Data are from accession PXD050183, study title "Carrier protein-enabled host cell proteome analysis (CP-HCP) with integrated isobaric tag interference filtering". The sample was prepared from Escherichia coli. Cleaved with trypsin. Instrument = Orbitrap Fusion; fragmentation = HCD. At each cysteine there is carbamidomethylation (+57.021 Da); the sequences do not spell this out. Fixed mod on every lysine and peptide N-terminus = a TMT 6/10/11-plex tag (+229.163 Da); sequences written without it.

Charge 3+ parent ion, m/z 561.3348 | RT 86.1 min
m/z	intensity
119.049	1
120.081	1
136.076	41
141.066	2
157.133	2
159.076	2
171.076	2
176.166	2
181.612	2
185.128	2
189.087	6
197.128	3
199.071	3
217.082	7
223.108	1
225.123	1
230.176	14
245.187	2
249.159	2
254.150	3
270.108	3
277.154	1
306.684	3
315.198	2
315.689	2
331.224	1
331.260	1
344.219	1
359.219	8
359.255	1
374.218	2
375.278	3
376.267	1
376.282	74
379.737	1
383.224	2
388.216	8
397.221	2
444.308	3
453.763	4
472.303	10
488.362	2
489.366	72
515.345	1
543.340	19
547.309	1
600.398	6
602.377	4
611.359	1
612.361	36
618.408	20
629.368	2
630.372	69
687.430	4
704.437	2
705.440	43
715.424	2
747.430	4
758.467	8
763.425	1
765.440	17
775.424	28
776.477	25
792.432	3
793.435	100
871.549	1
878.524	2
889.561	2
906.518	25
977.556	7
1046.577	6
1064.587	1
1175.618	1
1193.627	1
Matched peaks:
136.076 → imm Y
141.066 → internal AS-H2O
157.133 → internal IA-CO
159.076 → internal AS
185.128 → internal IA
189.087 → internal SE-CO
199.071 → internal SE-H2O
217.082 → internal SE
245.187 → y2^2
249.159 → internal YL-CO
277.154 → internal YL
331.224 → a1
344.219 → y4-H2O^2
359.219 → b1
359.255 → y1-NH3
376.282 → y1
379.737 → y5-H2O^2
444.308 → a2
472.303 → b2
489.366 → y2
515.345 → a3
543.340 → b3
600.398 → y3-H2O
602.377 → a4
612.361 → b4-H2O
618.408 → y3
630.372 → b4
687.430 → y4-H2O
705.440 → y4
758.467 → y5-H2O
765.440 → a5
775.424 → b5-H2O
776.477 → y5
793.435 → b5
871.549 → y6-H2O
878.524 → a6
889.561 → y6
906.518 → b6
977.556 → b7
1046.577 → b8-H2O
1064.587 → b8
1175.618 → b9-H2O
1193.627 → b9
Call: EIASYLASELK
Posterior probability: 0.99
Could also be: n/a
Molecular formula: C71[13C]8H130N14[15N]2O23
Precursor mass error: +7.2 ppm
Explained intensity: 89%
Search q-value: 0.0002
Protein's organism: Escherichia coli
Observed mass: 1680.983 Da
Order not shown by the fragments: none